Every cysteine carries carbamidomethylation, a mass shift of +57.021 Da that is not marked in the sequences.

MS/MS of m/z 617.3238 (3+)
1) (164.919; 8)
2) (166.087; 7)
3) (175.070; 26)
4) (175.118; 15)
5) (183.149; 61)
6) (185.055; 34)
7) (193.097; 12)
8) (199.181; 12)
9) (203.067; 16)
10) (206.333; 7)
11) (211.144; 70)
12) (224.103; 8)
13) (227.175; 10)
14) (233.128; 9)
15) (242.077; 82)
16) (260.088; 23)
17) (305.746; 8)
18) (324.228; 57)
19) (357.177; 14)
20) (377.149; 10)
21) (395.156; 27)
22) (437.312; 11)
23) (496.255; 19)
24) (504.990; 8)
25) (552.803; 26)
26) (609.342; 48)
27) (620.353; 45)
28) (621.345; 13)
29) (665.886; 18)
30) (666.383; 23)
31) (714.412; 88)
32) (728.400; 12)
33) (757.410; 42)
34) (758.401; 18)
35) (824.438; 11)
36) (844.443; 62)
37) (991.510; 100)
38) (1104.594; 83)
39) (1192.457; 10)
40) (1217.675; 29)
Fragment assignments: 175.118 y1 | 620.353 y6 | 757.410 y7 | 844.443 y8 | 991.510 y9 | 496.255 y9++ | 1104.594 y10 | 552.803 y10++ | 1217.675 y11 | 609.342 y11++ | 665.886 y12++ | 714.412 y13++ | 203.067 b2 | 260.088 b3 | 185.055 b2-H2O | 242.077 b3-H2O | 175.070 a2 | 183.149 internal PL-CO | 199.181 internal LI-CO | 211.144 internal PL | 227.175 internal LI | 324.228 internal PLI | 437.312 internal PLII | 666.383 y12++ isotope
Proposed sequence: DSGYPLIIFSHGLGAFR, 99%
Modified residues: none | Elemental formula: C87H128N22O23 | Error: -1.5 ppm | Explained intensity: 85% | Bond coverage: 11 of 16 | Taxon: Homo sapiens | Precursor neutral mass: 1848.950 Da | Order not fixed by the main ion series: D1-S2, G12-F16

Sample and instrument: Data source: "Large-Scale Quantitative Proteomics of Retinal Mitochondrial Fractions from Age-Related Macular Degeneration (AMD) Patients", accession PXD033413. The sample was obtained from Homo sapiens. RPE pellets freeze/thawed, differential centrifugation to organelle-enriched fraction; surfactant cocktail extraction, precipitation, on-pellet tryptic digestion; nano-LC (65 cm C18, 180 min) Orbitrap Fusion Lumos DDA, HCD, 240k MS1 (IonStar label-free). Sample details: material: retinal pigment epithelium, organelle-enriched fraction; clinical group: no AMD (Minnesota Grading System stage 1). The proteins were cleaved with trypsin. Measurements were performed with Orbitrap Fusion Lumos as the instrument.